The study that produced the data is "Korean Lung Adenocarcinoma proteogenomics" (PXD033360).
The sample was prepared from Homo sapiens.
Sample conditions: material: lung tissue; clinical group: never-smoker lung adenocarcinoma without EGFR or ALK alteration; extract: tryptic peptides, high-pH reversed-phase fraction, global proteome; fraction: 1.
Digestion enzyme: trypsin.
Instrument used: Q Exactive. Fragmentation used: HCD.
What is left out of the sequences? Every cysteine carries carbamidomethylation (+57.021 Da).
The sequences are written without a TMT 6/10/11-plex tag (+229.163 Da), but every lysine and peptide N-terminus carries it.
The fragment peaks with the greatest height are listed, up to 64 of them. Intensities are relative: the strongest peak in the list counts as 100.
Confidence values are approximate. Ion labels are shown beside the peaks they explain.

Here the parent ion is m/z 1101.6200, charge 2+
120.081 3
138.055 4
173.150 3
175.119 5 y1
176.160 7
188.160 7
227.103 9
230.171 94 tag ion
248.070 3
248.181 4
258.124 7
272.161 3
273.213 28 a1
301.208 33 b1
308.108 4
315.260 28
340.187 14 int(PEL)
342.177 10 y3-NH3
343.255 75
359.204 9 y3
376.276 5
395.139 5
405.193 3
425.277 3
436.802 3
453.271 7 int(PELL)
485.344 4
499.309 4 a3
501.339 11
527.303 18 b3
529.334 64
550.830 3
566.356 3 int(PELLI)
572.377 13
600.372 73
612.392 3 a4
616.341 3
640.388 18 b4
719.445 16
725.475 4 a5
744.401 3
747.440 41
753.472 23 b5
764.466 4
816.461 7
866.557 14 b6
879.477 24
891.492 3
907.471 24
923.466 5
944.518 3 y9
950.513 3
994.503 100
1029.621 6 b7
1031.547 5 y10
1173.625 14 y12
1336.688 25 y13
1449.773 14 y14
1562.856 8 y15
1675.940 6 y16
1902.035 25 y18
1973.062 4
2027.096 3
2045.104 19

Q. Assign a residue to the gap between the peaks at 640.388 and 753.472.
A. Gap: 113.084 | Match: leucine or isoleucine (L/I) | Residue mass: 113.084

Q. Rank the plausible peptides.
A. APELLIYAASTLQSGVPSR (99%)

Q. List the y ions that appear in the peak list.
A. y1, y3, y9, y10, y12, y13, y14, y15, y16 and y18.